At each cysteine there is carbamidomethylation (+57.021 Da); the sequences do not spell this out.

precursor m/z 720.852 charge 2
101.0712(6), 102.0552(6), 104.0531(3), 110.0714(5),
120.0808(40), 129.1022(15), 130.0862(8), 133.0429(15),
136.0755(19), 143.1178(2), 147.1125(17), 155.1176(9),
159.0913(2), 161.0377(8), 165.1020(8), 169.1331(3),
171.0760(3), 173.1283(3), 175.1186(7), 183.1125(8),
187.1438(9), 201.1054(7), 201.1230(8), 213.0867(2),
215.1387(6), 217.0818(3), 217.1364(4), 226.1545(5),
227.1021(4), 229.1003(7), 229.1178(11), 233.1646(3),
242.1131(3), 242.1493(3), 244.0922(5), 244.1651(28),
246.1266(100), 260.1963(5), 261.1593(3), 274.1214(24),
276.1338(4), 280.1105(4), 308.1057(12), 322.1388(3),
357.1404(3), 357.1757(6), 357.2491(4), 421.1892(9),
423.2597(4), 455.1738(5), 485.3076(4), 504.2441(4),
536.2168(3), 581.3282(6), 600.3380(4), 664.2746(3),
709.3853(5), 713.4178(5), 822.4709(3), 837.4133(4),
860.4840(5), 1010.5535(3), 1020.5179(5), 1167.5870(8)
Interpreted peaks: 147.1125 y1 +K; 244.1651 y2 +P; 357.2491 y3 +L; 485.3076 y4 +Q; 600.3380 y5 +D; 713.4178 y6 +I; 860.4840 y7 +F; 1020.5179 y8 +C; 1167.5870 y9 +F; 274.1214 b2 +CI; 421.1892 b3 +F; 129.1022 y1-18; 130.0862 y1-17; 226.1545 y2-18; 133.0429 a1; 246.1266 a2; 201.1230 int(ID-28); 229.1178 int(ID); 233.1646 int(IF-28); 242.1493 int(QL); 244.0922 int(DQ); 261.1593 int(IF); 280.1105 int(FC-28); 308.1057 int(FC); 357.1757 int(IDQ); 455.1738 int(FCF); 504.2441 int(FIDQ); 536.2168 int(CFID); 101.0712 immonium Q; 120.0808 immonium F
Sequence: CIFCFIDQLPK - 0.99
Calculated monoisotopic mass: 1439.6941 Da
Backbone bonds with an ion: 9 of 10
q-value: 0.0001
Stretches of unproven order: C1-I2

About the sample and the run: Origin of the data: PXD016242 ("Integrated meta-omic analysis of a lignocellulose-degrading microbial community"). Conditions of this sample: organism: SEM1b microbial consortium (Ruminiclostridium thermocellum, Coprothermobacter proteolyticus, Methanothermobacter thermautotrophicus and others); material: cells from culture; medium: spruce cellulose medium; time: 18 h. Proteins were proteolysed with trypsin. MS2 spectra: HCD, acquired on Q Exactive.